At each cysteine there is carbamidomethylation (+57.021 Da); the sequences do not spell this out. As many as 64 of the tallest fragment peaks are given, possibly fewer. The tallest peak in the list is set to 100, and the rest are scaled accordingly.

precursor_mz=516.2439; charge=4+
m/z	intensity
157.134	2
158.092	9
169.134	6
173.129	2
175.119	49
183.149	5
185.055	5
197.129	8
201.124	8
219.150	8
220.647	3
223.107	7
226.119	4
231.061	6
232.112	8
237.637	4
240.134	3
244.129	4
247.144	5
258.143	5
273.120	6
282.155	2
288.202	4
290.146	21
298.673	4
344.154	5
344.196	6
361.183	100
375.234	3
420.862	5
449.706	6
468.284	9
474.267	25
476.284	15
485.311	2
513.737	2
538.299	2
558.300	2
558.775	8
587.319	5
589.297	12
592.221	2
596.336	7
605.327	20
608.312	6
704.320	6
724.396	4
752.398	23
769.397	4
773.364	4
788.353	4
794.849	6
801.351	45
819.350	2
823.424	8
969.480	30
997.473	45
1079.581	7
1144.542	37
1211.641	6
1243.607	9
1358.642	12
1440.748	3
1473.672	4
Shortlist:
1. KDEYGAHPVFVDDDLADR - 99%
Chemical formula: C90H132N24O32
Precursor error: +1.2 ppm
Matched intensity: 69%
Protein match: Trehalose-6-phosphate synthase (BJF96_g4977, A0A366NMT1)
Measured neutral mass: 2060.946 Da
Specificity: one end was not made by the enzyme
Peak identities: y1-NH3+ at 158.092, int(PV-CO) at 169.134, y1+ at 175.119, int(PV) at 197.129, int(VF-CO) at 219.150, b2-H2O+ at 226.119, int(DD) at 231.061, y4++ at 237.637, b2+ at 244.129, int(VF) at 247.144, y2-NH3+ at 273.120, y2+ at 290.146, y3-NH3+ at 344.154, int(PVF) at 344.196, y3+ at 361.183, b8++ at 449.706, y4+ at 474.267, y5+ at 589.297, y6+ at 704.320, b14++ at 794.849, b7+ at 801.351, y7+ at 819.350, a9+ at 969.480, b9+ at 997.473, b10+ at 1144.542, b11+ at 1243.607, b12+ at 1358.642, b13+ at 1473.672

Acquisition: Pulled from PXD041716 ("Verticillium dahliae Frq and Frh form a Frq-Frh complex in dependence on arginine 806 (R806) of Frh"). Source species: Verticillium dahliae JR2. Conditions of this sample: strain: JR2; material: mycelium; medium: simulated xylem medium; time: 2 days; extract: GFP pull-down eluate. Enzyme used for proteolysis: trypsin. The measurements were made on Q Exactive HF. Where isotope peaks gave a fragment's charge, it was converted to its singly charged m/z.